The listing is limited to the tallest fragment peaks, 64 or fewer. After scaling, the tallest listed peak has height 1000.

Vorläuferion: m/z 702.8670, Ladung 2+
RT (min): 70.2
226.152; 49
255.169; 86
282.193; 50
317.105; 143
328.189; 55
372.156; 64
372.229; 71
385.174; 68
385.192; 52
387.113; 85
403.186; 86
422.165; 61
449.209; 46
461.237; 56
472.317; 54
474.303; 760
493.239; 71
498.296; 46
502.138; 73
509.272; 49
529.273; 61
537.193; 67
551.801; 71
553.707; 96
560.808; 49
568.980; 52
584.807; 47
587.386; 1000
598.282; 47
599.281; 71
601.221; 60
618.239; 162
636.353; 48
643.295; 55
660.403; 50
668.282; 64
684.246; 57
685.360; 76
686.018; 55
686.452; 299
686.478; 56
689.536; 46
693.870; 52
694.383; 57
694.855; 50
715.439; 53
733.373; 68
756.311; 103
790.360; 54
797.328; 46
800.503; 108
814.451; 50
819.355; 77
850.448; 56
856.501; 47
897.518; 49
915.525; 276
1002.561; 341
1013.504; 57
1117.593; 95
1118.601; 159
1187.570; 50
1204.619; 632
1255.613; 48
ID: SLSDSDNVISVIR
Match confidence: 99%
Mods: none
Calculated monoisotopic mass: 1403.7256 Da
Mass error: -4.4 ppm
Explained intensity: 53%
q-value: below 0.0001
Species: Schizosaccharomyces pombe
Observed mass: 1403.719 Da
Fragment matches:
b4-H2O	385.174
b4	403.186
y4	474.303
y5	587.386
y6	686.452
prec-H2O^2+	693.870
y7	800.503
y8-H2O	897.518
y8	915.525
y9	1002.561
y10	1117.593
y11-NH3	1187.570
y11	1204.619

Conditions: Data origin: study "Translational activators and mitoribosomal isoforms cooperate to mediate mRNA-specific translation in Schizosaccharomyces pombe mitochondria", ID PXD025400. Sample organism: Schizosaccharomyces pombe 927. Experimental condition: material: mitochondria; extract: anti-cMyc immunoprecipitate. The digesting enzyme was trypsin. The instrument used was timsTOF Pro.